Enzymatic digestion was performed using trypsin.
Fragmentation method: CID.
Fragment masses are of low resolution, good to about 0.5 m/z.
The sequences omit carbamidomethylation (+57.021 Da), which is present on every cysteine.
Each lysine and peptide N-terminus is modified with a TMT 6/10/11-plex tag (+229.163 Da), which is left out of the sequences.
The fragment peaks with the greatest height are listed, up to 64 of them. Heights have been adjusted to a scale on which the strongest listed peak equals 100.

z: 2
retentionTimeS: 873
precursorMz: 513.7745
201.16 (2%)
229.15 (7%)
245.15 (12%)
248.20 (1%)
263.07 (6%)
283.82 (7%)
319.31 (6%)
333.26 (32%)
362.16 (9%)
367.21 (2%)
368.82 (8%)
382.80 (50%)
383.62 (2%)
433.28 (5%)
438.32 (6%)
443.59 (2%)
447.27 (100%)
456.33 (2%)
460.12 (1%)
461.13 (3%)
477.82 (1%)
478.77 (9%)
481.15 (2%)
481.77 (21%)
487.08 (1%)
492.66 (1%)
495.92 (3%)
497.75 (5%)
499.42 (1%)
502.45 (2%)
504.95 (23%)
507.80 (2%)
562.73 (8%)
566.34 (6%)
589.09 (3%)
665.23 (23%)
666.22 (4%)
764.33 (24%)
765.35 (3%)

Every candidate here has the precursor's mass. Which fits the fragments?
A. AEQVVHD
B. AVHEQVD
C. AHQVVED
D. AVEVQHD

C

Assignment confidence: 98%
Peak labels:
- y2-H2O, 245.15
- y2, 263.07
- b4²⁺, 333.26
- y3, 362.16
- b5²⁺, 382.80
- b2, 438.32
- b6²⁺, 447.27
- y4, 461.13
- p-H2O²⁺, 504.95
- b3, 566.34
- y5, 589.09
- b4, 665.23
- b4 iso1, 666.22
- b5, 764.33
- b5 iso1, 765.35